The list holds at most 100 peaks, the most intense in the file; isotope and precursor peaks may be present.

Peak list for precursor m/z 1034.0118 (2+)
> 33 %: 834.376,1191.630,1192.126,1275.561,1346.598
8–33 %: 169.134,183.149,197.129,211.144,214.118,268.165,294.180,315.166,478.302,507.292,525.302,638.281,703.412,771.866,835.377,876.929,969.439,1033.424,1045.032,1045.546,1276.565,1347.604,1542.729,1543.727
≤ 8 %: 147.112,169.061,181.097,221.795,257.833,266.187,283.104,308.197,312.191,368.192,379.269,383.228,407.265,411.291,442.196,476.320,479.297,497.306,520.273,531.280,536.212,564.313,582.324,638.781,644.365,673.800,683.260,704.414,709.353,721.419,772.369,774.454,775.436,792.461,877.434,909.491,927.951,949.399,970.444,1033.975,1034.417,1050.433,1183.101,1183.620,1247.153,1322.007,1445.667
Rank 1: VNTPLPVAPQTDPGC(cam)STGQK (firm, 99%)
Molecular formula: C87H143N25O31S
Calculated monoisotopic mass: 2066.0103 Da
Precursor error: -0.6 ppm
Share of listed intensity explained: 65%
Neutral mass: 2066.009 Da
Order not shown by the fragments: V1-N2, P4-L5, P9-Q10, P13-C15, S16-Q19
Fragment matches: y1+ +K (147.11), y5+ (520.27), y8+ +PGC(cam) (834.38), y9+ +D (949.40), y10+ +T (1050.43), y12+ +PQ (1275.56), y12++ (638.28), y13+ +A (1346.60), y13++ (673.80), y14+ +V (1445.67), y15+ +P (1542.73), y15++ (771.87), y17++ +PL (876.93), b2+ +VN (214.12), b3+ +T (315.17), b5+ +PL (525.30), b7+ +PV (721.42), b8+ +A (792.46), b5-H2O+ (507.29), b7-H2O+ (703.41), b8-H2O+ (774.45), b8-NH3+ (775.44), a5+ (497.31), int(PV-CO) (169.13), int(PL-CO) (183.15), int(PV) (197.13), int(PL) (211.14), int(PVA) (268.17), int(TPL-H2O) (294.18), int(PLP) (308.20), int(TPL) (312.19), int(PLPV) (407.27), int(PLPVA) (478.30), y12++ isotope (638.78), b7-H2O+ isotope (704.41), y15++ isotope (772.37), y8+ isotope (835.38), y17++ isotope (877.43), y12+ isotope (1276.57), y13+ isotope (1347.60), y15+ isotope (1543.73)

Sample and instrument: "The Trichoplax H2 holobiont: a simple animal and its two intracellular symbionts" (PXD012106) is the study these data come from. The sample material stems from Trichoplax sp. H2. Proteolysis was carried out with trypsin. Fragmentation by HCD; spectra measured on Q Exactive.